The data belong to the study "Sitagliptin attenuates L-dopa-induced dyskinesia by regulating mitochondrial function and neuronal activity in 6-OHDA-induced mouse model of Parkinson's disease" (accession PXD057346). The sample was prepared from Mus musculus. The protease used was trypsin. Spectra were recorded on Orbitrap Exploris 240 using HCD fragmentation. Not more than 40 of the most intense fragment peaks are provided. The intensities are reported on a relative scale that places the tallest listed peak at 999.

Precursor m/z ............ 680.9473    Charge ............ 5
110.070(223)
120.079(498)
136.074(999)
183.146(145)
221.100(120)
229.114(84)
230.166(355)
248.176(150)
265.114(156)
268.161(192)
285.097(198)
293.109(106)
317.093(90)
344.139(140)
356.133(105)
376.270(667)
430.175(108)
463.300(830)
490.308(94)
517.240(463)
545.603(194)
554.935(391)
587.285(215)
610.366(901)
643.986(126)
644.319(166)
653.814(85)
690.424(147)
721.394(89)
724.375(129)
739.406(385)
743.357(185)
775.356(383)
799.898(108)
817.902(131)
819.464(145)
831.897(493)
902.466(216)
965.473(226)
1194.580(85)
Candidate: M(+15.99)HAAYIRPGGVHQDLPLGLLDDIYEFSK(+229.16), probability 90%
PTMs: oxidation on M1 and a TMT 6/10/11-plex tag on K28 | Chemical formula: C152[13C]4H239N38[15N]O44S | Bonds covered: 12 of 27 | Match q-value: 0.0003 | Protein match: NADH dehydrogenase [ubiquinone] iron-sulfur protein 2, mitochondrial (Ndufs2, Q91WD5) | Observed mass: 3399.700 Da
Fragment ions:
y(1) 376.270
y(2) 463.300
y(3) 610.366
y(4) 739.406
y(5) 902.466
b(2) 285.097
b(3) 356.133
b(12) 2+ 653.814
b(14) 2+ 775.356
b(14) 3+ 517.240
b(15) 2+ 831.897
b(15) 3+ 554.935
b(16) 3+ 587.285
b(18) 2+ 965.473
b(18) 3+ 643.986
y(4)-H2O 721.394
b(2)-CH4SO 221.100
int. DL 229.114
int. YE-CO 265.114
int. PLG 268.161
int. YE 293.109
int. LDD 344.139
H immonium 110.070
F immonium 120.079
Y immonium 136.074
tag ion 230.166
b(18) 3+ M+1 644.319